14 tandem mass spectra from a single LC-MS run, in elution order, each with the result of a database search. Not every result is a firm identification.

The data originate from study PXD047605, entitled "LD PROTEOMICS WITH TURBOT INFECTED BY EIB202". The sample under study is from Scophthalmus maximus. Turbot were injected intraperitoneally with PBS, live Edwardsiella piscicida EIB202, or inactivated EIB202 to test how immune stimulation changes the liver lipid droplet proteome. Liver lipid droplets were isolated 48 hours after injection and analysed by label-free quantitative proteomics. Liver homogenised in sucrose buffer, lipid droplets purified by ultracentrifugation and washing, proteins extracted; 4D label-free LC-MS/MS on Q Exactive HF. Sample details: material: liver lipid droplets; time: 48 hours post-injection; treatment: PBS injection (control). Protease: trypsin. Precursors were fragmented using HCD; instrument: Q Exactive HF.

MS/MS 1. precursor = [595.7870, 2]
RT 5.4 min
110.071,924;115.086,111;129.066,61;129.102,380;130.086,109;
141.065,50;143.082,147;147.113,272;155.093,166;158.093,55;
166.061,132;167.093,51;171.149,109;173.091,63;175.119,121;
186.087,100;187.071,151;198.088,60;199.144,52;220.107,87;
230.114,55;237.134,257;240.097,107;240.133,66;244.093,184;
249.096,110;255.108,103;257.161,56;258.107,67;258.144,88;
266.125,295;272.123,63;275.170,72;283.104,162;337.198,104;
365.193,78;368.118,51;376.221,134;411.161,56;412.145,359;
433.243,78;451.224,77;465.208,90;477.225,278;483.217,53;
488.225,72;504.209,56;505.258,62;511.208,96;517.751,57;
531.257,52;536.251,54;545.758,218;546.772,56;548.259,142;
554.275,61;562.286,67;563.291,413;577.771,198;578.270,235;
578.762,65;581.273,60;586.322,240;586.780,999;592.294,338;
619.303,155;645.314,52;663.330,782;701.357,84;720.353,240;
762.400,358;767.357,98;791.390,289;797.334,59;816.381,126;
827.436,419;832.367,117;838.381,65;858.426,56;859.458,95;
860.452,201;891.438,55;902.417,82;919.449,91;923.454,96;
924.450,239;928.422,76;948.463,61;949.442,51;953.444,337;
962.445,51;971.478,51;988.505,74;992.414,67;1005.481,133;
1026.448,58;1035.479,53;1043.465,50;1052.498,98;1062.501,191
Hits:
1) QGGGEVASETQK: secure
Labelled peaks: 129.102 y1-H2O; 130.086 y1-NH3; 147.113 y1; 158.093 a2; 186.087 b2; 244.093 internal-GGE; 257.161 y2-H2O; 258.144 y2-NH3; 275.170 y2; 283.104 b4-NH3; 376.221 y3; 411.161 b5-H2O; 412.145 b5-NH3; 505.258 y4; 511.208 b6-NH3; 581.273 b7-H2O; 586.780 parent-H2O²⁺; 592.294 y5; 645.314 y6-H2O; 663.330 y6; 762.400 y7; 797.334 b9-H2O; 891.438 y8; 948.463 y9; 1005.481 y10; 1026.448 b11-H2O; 1062.501 y11

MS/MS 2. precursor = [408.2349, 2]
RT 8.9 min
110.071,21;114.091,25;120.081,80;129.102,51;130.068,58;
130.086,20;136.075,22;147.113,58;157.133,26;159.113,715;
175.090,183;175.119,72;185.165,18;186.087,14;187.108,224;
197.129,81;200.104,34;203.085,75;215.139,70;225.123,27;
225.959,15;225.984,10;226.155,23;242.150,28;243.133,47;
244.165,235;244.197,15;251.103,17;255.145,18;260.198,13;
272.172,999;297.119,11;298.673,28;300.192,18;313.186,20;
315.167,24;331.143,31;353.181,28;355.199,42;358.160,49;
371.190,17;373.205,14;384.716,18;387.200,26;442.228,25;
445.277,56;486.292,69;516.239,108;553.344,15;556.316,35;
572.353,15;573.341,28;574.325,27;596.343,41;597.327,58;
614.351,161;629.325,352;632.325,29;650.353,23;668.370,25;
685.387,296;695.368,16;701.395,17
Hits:
1) ELQGQIK: uncertain
Labelled peaks: 129.102 y1-H2O; 130.086 y1-NH3; 147.113 y1; 215.139 a2; 225.123 b2-H2O; 243.133 b2; 260.198 y2; 353.181 b3-H2O; 371.190 b3; 445.277 y4; 556.316 y5-NH3; 573.341 y5

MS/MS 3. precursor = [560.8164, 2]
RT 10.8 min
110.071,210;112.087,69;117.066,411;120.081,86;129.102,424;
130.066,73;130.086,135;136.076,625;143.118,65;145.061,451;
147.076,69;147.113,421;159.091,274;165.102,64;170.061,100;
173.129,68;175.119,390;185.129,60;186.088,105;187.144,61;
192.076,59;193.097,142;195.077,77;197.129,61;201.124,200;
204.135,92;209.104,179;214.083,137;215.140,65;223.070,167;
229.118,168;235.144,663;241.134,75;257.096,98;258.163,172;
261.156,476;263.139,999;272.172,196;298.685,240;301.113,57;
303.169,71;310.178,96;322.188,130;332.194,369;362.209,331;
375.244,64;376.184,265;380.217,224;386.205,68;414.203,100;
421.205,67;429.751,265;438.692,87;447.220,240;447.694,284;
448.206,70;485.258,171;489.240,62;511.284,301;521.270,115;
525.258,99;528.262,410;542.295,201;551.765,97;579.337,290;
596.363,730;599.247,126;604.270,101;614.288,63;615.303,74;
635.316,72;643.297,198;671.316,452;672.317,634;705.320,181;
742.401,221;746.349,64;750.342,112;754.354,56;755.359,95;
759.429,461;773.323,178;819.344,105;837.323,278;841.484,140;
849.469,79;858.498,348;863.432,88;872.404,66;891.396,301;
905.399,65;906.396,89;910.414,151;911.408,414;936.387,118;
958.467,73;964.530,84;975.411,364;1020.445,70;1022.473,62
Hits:
1) VYVYPARPR: probable
Labelled peaks: 112.087 imm. R-NH3; 136.076 imm. Y; 175.119 y1; 235.144 a2; 263.139 b2; 272.172 y2; 298.685 y5²⁺; 362.209 b3; 380.217 y6²⁺; 429.751 y7²⁺; 511.284 y8²⁺; 579.337 y5-NH3; 596.363 y5; 742.401 y6-NH3; 759.429 y6; 849.469 b7; 858.498 y7

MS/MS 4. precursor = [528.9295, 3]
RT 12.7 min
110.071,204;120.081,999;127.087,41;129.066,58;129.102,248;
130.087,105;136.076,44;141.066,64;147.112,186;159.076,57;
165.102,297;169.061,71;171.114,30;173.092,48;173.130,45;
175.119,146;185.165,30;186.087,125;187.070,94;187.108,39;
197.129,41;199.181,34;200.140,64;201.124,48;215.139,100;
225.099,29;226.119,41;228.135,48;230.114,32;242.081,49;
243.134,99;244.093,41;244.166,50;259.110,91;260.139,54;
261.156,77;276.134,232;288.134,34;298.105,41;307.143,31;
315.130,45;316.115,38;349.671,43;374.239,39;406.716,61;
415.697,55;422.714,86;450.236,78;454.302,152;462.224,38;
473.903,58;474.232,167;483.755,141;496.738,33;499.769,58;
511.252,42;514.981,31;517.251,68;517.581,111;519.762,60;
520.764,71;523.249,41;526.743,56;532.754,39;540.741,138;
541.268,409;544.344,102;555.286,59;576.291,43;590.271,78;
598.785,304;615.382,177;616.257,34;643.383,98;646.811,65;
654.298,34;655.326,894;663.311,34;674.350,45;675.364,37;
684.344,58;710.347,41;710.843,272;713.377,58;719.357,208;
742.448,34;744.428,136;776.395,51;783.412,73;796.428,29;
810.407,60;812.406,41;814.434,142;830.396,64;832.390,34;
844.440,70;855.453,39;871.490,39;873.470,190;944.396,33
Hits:
1) FQIDDRPHC[Carbamidomethyl]QIR: secure
Labelled peaks: 110.071 imm. H; 120.081 imm. F; 175.119 y1; 259.110 b2-NH3; 276.134 b2; 483.755 y7²⁺; 496.738 b8-NH3²⁺; 523.249 parent-NH3³⁺; 532.754 y8-NH3²⁺; 541.268 y8²⁺; 576.291 y4; 590.271 y9-NH3²⁺; 598.785 y9²⁺; 646.811 y10-NH3²⁺; 655.326 y10²⁺; 710.347 y11-H2O²⁺; 710.843 y11-NH3²⁺; 719.357 y11²⁺; 810.407 y6

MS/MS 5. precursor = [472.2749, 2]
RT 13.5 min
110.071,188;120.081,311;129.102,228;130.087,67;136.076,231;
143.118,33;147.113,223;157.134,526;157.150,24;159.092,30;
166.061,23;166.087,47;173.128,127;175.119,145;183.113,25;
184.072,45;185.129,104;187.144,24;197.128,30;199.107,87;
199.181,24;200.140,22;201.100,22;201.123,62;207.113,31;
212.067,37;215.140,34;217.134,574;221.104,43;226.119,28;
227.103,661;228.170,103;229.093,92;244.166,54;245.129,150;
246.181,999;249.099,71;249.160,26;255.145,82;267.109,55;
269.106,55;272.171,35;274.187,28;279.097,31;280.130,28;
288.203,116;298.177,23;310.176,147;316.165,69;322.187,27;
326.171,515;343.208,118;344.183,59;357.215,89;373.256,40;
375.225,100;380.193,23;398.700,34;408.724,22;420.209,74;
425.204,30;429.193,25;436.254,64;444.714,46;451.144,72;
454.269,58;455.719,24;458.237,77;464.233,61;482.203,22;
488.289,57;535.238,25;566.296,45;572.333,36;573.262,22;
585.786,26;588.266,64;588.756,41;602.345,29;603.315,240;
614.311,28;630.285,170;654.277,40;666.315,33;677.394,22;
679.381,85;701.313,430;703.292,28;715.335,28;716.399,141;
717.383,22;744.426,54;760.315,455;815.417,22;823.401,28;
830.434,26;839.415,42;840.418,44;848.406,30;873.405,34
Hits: unidentified

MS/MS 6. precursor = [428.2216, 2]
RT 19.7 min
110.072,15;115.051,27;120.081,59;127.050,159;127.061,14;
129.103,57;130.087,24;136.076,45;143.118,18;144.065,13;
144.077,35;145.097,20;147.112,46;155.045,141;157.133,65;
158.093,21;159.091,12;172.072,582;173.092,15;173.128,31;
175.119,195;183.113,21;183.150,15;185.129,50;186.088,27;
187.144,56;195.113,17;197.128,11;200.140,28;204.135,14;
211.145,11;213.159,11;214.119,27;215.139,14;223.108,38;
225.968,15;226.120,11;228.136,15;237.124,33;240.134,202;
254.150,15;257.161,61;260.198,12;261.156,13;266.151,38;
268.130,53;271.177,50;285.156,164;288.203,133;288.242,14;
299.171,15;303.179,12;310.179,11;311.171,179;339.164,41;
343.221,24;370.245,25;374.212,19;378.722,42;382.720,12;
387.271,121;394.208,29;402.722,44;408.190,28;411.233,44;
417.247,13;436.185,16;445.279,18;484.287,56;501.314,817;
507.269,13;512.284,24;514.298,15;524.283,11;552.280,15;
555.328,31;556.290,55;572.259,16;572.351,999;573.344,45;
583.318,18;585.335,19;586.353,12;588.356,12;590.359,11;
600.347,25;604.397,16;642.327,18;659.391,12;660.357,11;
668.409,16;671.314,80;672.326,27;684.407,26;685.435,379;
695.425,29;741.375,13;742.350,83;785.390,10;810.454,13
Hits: no confident match

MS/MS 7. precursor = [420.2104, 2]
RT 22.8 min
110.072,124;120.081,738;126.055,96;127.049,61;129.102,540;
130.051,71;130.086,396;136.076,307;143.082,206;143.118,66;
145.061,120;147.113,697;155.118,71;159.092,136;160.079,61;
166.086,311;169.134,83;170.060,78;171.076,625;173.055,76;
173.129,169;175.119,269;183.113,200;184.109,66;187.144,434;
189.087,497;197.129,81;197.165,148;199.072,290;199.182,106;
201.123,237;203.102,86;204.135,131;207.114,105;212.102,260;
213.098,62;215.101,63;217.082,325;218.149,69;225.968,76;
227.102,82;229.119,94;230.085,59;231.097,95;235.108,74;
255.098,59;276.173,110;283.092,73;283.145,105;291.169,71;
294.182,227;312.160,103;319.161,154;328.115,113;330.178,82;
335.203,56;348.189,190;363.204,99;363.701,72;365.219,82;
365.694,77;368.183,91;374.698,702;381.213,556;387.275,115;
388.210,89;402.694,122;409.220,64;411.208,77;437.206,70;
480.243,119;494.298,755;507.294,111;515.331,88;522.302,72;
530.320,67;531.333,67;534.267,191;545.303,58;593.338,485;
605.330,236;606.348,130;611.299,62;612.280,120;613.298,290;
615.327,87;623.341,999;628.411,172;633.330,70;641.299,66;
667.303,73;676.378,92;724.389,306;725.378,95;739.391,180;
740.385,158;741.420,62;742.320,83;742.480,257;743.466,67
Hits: no confident match

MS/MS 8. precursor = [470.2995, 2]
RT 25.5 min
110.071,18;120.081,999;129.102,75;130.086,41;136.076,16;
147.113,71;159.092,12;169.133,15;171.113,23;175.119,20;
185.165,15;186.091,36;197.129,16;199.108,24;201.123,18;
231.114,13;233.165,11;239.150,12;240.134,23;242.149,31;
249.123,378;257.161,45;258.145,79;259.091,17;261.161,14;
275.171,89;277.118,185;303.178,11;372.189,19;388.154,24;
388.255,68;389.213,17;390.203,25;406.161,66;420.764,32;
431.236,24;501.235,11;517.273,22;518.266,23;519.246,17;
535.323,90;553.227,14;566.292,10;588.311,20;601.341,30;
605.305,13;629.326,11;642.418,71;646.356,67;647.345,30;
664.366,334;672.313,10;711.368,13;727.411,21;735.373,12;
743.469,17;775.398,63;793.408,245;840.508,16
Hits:
1) VPTPVLVSK: uncertain
Labelled peaks: 129.102 y1-H2O; 130.086 y1-NH3; 147.113 y1; 169.133 a2; 197.129 b2; 420.764 y8²⁺; 642.418 y6; 743.469 y7; 840.508 y8
Probable second peptide in the scan: FEEFLQK/2 at m/z 470.74, with 275.171 y2; 277.118 b2; 388.255 y3; 406.161 b3; 535.323 y4; 553.227 b4; 664.366 y5; 793.408 y6

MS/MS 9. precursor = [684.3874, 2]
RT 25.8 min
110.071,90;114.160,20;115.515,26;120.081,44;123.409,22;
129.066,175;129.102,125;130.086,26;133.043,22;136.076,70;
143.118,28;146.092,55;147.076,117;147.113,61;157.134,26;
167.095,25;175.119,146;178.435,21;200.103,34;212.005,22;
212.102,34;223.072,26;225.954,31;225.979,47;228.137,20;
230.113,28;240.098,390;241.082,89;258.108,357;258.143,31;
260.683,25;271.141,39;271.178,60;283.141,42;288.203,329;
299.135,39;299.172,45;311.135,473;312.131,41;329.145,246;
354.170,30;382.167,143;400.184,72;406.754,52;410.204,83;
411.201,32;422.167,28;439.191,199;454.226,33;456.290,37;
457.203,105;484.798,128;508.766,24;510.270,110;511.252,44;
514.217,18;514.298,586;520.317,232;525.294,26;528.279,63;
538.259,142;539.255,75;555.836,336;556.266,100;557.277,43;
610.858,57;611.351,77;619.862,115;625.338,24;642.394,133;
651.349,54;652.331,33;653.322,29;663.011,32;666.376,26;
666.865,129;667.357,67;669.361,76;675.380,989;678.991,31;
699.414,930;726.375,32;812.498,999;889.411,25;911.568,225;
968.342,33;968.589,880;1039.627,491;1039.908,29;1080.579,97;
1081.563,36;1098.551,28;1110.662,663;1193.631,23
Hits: none found

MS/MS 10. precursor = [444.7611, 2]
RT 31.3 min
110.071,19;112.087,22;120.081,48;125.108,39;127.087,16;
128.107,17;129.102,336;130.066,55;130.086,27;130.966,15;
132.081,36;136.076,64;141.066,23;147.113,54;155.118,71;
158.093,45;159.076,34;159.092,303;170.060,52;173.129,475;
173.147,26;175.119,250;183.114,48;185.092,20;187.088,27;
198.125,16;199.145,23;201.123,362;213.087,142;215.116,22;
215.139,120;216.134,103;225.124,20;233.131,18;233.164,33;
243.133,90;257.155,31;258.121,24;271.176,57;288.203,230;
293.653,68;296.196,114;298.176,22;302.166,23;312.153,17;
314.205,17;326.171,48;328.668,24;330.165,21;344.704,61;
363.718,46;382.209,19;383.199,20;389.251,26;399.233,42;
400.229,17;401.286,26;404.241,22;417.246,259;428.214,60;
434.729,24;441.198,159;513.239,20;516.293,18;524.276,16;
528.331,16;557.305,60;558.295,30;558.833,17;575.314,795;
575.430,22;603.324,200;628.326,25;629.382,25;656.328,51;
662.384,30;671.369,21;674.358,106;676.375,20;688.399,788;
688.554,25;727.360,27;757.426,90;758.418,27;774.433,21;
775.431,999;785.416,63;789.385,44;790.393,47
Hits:
1) LSLEGTLR: probable
Labelled peaks: 112.087 imm. R-NH3; 141.066 internal-GT-H2O; 158.093 y1-NH3; 159.076 internal-GT; 173.129 a2; 175.119 y1; 183.114 b2-H2O; 201.123 b2; 215.139 internal-TL; 225.124 internal-LE-H2O; 243.133 internal-LE; 271.176 y2-NH3; 288.203 y2; 296.196 b3-H2O; 312.153 internal-SLE-H2O; 314.205 b3; 330.165 internal-SLE; 344.704 y6²⁺; 389.251 y3; 557.305 y5-H2O; 575.314 y5; 671.369 y6-NH3; 688.399 y6; 757.426 y7-H2O; 775.431 y7

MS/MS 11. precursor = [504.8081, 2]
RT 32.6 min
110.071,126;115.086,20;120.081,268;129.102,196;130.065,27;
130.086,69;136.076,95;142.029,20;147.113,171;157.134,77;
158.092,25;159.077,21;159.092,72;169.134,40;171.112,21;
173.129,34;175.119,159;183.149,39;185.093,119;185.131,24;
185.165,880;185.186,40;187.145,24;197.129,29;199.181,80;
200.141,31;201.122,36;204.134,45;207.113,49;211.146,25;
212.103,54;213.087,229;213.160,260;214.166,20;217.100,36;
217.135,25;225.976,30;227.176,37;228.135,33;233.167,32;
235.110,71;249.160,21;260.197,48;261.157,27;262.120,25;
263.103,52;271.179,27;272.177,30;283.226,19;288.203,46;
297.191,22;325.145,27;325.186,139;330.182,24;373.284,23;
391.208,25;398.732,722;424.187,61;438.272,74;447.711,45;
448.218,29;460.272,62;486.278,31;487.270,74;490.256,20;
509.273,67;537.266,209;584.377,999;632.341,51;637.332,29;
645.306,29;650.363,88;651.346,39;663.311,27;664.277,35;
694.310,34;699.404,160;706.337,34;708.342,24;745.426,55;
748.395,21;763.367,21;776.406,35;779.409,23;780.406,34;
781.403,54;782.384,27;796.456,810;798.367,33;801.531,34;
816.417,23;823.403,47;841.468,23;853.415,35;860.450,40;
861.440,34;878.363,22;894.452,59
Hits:
1) IVPDPNIIK: probable
Labelled peaks: 129.102 y1-H2O; 130.086 y1-NH3; 147.113 y1; 169.134 internal-VP-CO; 185.093 internal-PD-CO; 185.165 a2; 197.129 internal-VP; 199.181 internal-II-CO; 200.141 internal-NI-CO; 212.103 internal-PN; 213.087 internal-PD; 213.160 b2; 227.176 internal-II; 228.135 internal-NI; 260.197 y2; 325.186 internal-PNI; 373.284 y3; 398.732 y7²⁺; 438.272 internal-PNII; 537.266 internal-PDPNI; 584.377 y5; 699.404 y6; 796.456 y7

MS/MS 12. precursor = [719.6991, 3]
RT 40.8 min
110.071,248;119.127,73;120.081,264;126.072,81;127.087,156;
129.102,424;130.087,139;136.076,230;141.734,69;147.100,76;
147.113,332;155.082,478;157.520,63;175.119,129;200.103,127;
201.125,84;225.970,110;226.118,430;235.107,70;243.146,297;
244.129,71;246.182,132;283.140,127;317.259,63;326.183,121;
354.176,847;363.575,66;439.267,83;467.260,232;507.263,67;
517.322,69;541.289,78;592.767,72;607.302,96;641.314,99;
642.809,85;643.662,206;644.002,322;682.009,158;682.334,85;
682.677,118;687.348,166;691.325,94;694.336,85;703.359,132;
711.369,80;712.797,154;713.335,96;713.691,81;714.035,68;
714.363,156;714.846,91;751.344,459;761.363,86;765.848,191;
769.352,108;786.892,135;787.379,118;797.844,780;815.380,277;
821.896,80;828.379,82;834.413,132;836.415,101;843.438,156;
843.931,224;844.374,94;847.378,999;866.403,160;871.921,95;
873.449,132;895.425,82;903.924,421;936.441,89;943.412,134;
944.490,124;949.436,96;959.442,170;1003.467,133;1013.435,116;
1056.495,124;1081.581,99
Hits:
1) IDDKLEQYAHAVEEAQAVK: favoured
Labelled peaks: 110.071 imm. H; 129.102 y1-H2O; 130.087 y1-NH3; 136.076 imm. Y; 147.113 y1; 201.125 a2; 246.182 y2; 541.289 y10²⁺; 607.302 b10²⁺; 642.809 b11²⁺; 643.662 y17³⁺; 644.002 y17³⁺ isotope; 682.009 y18³⁺; 713.691 parent-H2O³⁺; 714.035 parent-NH3³⁺; 714.363 b6; 786.892 y14²⁺; 834.413 y15-H2O²⁺; 843.438 y15²⁺; 944.490 y9; 1081.581 y10

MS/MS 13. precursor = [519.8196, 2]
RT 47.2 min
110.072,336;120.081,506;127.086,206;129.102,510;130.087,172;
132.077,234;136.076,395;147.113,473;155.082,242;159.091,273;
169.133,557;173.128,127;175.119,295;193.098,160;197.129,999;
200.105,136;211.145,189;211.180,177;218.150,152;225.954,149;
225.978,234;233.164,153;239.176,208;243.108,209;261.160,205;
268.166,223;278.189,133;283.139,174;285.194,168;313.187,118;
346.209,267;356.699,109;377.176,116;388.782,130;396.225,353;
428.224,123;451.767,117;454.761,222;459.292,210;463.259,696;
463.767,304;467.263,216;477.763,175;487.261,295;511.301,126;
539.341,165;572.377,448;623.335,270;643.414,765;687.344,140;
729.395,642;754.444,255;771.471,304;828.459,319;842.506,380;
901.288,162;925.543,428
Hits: none found

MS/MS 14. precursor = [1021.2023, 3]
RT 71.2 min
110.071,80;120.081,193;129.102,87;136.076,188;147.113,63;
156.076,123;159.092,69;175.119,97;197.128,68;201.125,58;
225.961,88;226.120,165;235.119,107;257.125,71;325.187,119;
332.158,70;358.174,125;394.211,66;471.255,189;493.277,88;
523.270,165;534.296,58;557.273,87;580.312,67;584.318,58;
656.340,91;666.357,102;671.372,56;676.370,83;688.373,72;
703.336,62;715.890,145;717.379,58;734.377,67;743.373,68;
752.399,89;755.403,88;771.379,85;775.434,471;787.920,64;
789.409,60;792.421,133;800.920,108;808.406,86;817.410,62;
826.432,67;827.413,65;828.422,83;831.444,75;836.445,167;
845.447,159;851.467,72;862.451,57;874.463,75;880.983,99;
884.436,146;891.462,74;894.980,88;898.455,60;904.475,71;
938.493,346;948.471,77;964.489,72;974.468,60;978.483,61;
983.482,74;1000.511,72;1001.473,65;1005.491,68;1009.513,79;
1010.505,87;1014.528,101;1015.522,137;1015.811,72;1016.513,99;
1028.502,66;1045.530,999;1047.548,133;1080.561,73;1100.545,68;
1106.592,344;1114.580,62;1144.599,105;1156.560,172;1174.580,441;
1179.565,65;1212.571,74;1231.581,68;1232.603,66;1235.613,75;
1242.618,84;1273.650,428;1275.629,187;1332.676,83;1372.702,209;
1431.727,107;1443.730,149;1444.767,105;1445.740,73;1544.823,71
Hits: no peptide assigned